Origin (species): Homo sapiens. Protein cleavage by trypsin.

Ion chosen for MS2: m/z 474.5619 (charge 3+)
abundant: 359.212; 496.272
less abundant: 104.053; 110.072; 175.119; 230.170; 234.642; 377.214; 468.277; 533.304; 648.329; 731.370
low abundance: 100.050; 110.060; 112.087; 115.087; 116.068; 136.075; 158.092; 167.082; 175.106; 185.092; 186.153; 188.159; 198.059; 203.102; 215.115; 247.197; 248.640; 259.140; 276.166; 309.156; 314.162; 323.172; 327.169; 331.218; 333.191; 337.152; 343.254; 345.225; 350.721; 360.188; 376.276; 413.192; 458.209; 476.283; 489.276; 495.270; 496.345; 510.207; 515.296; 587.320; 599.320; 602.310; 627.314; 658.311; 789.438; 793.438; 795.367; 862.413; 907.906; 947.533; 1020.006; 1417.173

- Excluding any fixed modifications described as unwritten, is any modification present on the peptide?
  Yes, this peptide has a TMT 6/10/11-plex tag on the N-terminus and oxidation on M4.

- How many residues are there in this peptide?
  Residues: 10.

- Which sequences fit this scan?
  (tmt)-EHMM(ox)DGVTTR
Match confidence: 0.99
Alternatives: none found

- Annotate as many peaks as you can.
  496.272 b2; 359.212 b1; 104.053 M immonium; 110.072 H immonium; 533.304 y5; 175.119 y1; 230.170 cleaved tag; 468.277 a2; 731.370 y7-CH4SO; 377.214 y3; 648.329 y6; 331.218 a1; 158.092 y1-NH3; 627.314 b3; 259.140 y2-NH3; 360.188 y3-NH3; 112.087 R-NH3 immonium; 203.102 int TT; 476.283 y4; 862.413 y8-CH4SO; 248.640 b2++; 276.166 y2; 795.367 y7; 185.092 int TT-H2O; 175.106 int TT-CO; 599.320 a3; 515.296 y5-H2O; 314.162 b3++

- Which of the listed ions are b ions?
  b1, b2 and b3.

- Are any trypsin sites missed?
  There are none.